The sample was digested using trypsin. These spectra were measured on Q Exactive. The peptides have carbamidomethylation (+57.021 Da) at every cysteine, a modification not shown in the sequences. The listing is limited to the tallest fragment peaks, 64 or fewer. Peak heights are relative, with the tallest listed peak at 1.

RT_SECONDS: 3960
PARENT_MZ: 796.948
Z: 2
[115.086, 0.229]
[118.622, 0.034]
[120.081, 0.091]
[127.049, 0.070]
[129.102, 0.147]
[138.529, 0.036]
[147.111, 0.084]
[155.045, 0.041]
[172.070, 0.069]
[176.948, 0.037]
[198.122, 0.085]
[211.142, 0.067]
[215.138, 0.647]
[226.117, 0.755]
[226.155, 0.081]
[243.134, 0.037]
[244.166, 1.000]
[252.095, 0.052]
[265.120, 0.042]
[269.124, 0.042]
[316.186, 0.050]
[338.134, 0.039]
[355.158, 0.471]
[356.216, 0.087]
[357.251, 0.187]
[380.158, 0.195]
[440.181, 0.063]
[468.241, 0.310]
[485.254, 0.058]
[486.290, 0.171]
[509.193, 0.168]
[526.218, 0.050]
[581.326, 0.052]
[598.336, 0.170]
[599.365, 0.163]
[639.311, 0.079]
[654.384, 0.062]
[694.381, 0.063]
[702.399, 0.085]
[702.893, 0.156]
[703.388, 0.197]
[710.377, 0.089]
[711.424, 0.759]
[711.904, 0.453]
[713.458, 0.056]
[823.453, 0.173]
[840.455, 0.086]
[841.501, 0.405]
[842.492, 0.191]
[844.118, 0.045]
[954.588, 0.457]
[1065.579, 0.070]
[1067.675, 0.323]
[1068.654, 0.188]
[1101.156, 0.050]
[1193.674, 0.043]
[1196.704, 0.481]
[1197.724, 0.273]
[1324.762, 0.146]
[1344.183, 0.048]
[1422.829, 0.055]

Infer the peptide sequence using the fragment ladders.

The precursor has m/z 796.948 and charge 2+, which gives a neutral mass of 1591.881 Da.

From the C-terminus, the y series, with water plus one proton (19.018) as its origin:
y1 147.111: +128.093 = K
y2 244.166: +97.055 = P
y3 357.251: +113.085 = L/I
y4 486.290: +129.039 = E
y5 599.365: +113.075 = L/I
y7 841.501: +242.136 = a gap that may be E + L/I, or K + N (this step gives no order)
y8 954.588: +113.087 = L/I
y9 1067.675: +113.087 = L/I
y10 1196.704: +129.029 = E
y11 1324.762: +128.058 = Q
Last y -> MH+ (whole peptide): 268.13 = residues left unassigned

For the b series, read from the N-terminus and start from a proton (1.007):
b2 172.070: +171.063 = a gap that may be G + N (this step gives no order)
b3 269.124: +97.054 = P
b5 526.218: +257.094 = a gap that may be C(+57.02) + P, or E + Q (this step gives no order)
b6 639.311: +113.093 = L/I

That gives [171.063 Da]PQELL[242.136 Da]LELPK; these steps do not settle the rest. Each L may be isoleucine.

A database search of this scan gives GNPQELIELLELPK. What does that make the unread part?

171.063 = GN (calculated 171.064)
242.136 = EL (calculated 242.127)
Whole peptide: calculated 1591.882 Da, measured 1591.881.

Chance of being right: 99%
Fragment assignments: y1-18 (129.10), y1 (147.11), b2-17 (155.05), b2 (172.07), int(PQ-28) (198.12), int(LP) (211.14), int(EL-28) (215.14), int(PQ) (226.12), y2-18 (226.16), int(EL) (243.13), y2 (244.17), b3-17 (252.10), b3 (269.12), int(PQE) (355.16), int(ELI) (356.22), y3 (357.25), b4-17 (380.16), int(PQEL) (468.24), y4 (486.29), b5-17 (509.19), b5 (526.22), int(PQELI) (581.33), y5 (599.37), b6 (639.31), y11-17^2 (654.38), y12-18^2 (702.40), y12-17^2 (702.89), y12-17^2 isotope (703.39), y12^2 (711.42), y7 (841.50), y8 (954.59), y9 (1067.68), y10 (1196.70), y11 (1324.76)